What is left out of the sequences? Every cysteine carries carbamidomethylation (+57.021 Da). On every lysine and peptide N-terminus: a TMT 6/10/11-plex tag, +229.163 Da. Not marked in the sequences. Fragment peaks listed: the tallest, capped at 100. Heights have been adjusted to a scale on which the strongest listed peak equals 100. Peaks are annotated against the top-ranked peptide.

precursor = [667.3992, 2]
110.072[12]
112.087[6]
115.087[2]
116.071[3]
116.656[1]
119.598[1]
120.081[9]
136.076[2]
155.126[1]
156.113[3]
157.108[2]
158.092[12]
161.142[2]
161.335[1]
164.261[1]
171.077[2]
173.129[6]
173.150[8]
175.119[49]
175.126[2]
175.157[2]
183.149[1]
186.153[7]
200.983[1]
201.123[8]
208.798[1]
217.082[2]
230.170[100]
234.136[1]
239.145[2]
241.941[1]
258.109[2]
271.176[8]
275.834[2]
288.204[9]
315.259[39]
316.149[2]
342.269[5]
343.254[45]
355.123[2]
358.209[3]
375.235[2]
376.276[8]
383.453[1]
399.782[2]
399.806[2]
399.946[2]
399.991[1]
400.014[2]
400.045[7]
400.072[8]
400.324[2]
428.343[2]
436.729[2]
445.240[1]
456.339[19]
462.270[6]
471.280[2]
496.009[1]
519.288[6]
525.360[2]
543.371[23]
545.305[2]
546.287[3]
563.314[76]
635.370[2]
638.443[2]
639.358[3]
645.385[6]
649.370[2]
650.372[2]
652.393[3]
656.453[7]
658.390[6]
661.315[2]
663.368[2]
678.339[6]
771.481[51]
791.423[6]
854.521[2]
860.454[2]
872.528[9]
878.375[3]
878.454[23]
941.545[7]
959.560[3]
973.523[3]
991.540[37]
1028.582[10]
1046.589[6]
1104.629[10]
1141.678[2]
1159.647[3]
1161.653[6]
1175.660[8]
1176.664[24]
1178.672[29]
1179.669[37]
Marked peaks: whole tag at 230.170; y5 at 563.314; b5 at 771.481; y1 at 175.119; b1 at 343.254; a1 at 315.259; y9 at 991.540; b3 at 543.371; y8 at 878.454; b2 at 456.339; y1-17 at 158.092; b8-18 at 1028.582; y2 at 288.204; b6 at 872.528; int(IS) at 201.123; y2-17 at 271.176; b4 at 656.453; b7-18 at 941.545; y7 at 791.423; immonium R-17 at 112.087; y4 at 462.270; int(IS-28) at 173.129; parent-18^2 at 658.390; b8 at 1046.589; y6 at 678.339; y3-17 at 358.209; y9-18 at 973.523; b7 at 959.560; y5-17 at 546.287; b3-18 at 525.360; y6-17 at 661.315; y3 at 375.235; int(DT) at 217.082; b6-18 at 854.521; b4-18 at 638.443; y5-18 at 545.305; y1-18 at 157.108; a2 at 428.343; int(SID) at 316.149; y8-18 at 860.454; y4-17 at 445.240
Likeliest peptide: IISIDTSSLR (high)
Chemical formula: C55[13C]4H105N14[15N]O19
Precursor error: +1.7 ppm
Bond coverage: 9 of 9
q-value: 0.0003
Residues whose order the peaks leave open: none

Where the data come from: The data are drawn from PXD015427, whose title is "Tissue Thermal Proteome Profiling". Source organism: Rattus norvegicus. Enzyme used for proteolysis: trypsin. Recorded with HCD fragmentation (instrument: Q Exactive).